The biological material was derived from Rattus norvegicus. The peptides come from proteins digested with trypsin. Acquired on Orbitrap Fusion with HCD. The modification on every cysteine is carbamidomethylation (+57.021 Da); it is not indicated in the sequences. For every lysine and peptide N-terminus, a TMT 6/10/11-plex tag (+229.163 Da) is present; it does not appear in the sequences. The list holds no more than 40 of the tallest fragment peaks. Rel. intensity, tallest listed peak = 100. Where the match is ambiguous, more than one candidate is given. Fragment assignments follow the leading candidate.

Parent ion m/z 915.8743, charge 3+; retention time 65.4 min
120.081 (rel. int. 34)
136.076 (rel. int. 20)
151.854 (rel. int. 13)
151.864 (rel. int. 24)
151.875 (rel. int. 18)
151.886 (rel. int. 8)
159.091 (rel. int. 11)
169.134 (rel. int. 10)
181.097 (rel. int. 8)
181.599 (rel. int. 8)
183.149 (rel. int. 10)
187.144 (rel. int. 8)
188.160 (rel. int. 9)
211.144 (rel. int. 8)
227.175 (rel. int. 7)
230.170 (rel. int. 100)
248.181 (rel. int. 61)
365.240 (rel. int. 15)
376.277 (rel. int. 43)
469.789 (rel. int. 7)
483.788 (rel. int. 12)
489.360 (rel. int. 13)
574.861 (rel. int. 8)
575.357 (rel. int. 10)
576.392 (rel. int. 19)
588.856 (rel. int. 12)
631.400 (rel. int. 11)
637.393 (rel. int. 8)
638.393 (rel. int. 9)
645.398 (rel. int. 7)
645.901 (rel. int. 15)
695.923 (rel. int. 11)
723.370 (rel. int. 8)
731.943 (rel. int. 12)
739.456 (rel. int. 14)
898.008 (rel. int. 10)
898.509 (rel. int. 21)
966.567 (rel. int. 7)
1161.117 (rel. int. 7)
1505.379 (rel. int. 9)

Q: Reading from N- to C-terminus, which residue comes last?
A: K (lysine).

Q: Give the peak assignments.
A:
mz,ion
376.277,y1
489.360,y2
576.392,y3
739.456,y4
966.567,b4
483.788,b4++
588.856,b6++
645.398,b7++
695.923,b8++
898.008,b12++
365.240,a1
120.081,F immonium
136.076,Y immonium
230.170,intact tag
898.509,b12++ 13C

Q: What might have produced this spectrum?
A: YESKPLLTAFADIVYSLK [99%]

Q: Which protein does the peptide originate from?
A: Acyl-CoA (8-3)-desaturase (Fads1, Q920R3), residues 417 to 434.

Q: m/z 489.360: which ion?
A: The identity of the m/z 489.360 peak is y2: the last 2 residues (LK), charge 1+.

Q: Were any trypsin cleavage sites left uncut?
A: None present.